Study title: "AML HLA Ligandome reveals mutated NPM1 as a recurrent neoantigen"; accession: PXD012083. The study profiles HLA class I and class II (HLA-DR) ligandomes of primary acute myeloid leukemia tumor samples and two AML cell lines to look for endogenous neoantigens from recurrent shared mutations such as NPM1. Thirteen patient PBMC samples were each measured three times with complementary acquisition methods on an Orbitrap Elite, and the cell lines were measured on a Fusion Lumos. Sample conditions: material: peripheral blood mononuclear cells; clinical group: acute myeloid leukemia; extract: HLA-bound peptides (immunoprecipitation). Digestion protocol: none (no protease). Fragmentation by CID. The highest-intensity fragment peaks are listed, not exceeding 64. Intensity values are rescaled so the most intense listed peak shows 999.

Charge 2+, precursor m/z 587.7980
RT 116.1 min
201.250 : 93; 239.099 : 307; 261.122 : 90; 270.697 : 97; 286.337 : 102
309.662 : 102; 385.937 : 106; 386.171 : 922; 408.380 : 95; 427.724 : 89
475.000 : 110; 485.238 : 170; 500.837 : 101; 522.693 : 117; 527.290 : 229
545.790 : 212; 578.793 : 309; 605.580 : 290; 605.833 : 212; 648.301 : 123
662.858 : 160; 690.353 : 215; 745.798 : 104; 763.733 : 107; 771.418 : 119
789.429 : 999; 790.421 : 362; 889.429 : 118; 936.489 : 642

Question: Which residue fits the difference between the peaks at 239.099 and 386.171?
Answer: The residue mass of phenylalanine (F) is 147.068, which matches the gap of 147.072.

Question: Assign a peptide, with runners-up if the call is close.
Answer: {"ERLQYVFGY": "near certain"}

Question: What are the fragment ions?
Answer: [(239.099, "y2"), (386.171, "y3"), (485.238, "y4"), (527.290, "b4"), (578.793, "parent-18^2"), (648.301, "y5"), (690.353, "b5"), (771.418, "b6-18"), (789.429, "b6"), (889.429, "y7"), (936.489, "b7")]